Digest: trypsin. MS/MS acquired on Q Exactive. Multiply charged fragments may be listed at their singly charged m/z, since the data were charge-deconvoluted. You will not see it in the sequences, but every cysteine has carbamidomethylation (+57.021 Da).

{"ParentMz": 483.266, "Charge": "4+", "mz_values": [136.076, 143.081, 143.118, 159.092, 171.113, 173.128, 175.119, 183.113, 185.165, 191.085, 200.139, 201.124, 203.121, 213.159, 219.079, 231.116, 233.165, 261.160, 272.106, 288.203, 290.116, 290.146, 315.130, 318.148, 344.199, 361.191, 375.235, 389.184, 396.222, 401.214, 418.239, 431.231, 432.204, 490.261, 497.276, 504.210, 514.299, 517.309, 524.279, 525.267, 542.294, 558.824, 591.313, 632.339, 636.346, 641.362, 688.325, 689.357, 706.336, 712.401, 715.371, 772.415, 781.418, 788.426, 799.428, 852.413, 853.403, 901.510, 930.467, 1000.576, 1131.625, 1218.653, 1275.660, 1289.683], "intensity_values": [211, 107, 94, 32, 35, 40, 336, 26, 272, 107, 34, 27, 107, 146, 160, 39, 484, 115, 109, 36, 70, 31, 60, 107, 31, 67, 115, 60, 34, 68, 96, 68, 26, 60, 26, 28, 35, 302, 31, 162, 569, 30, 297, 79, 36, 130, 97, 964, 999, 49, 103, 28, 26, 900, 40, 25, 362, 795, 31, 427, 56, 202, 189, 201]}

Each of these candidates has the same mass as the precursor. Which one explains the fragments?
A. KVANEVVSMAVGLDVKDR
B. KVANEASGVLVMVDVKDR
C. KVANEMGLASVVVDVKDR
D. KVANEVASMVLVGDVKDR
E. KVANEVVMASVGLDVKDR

D = KVANEVASMVLVGDVKDR. b and y ions matched to peaks: 9 for A, 6 for B, 6 for C, 17 for D and 9 for E.

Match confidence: 98%
Identified fragments:
- 143.118: int VA-CO
- 171.113: int VA
- 175.119: y1
- 185.165: int VL-CO
- 191.085: int SM-CO
- 203.121: int MV-CO
- 213.159: int VL
- 219.079: int SM
- 231.116: int MV
- 272.106: int ASM-H2O
- 290.116: int ASM
- 290.146: y2
- 315.130: int ANE
- 318.148: int SMV
- 344.199: int MVL
- 389.184: int VASM
- 396.222: b4-NH3
- 401.214: y3-NH3
- 418.239: y3
- 431.231: int SMVL
- 514.299: a5
- 517.309: y4
- 524.279: b5-H2O
- 525.267: b5-NH3
- 542.294: b5
- 632.339: y5
- 636.346: y12-H2O^2
- 641.362: b6
- 689.357: y6
- 712.401: b7
- 781.418: b8-H2O
- 788.426: y7
- 799.428: b8
- 901.510: y8
- 930.467: b9
- 1000.576: y9
- 1131.625: y10
- 1218.653: y11
- 1289.683: y12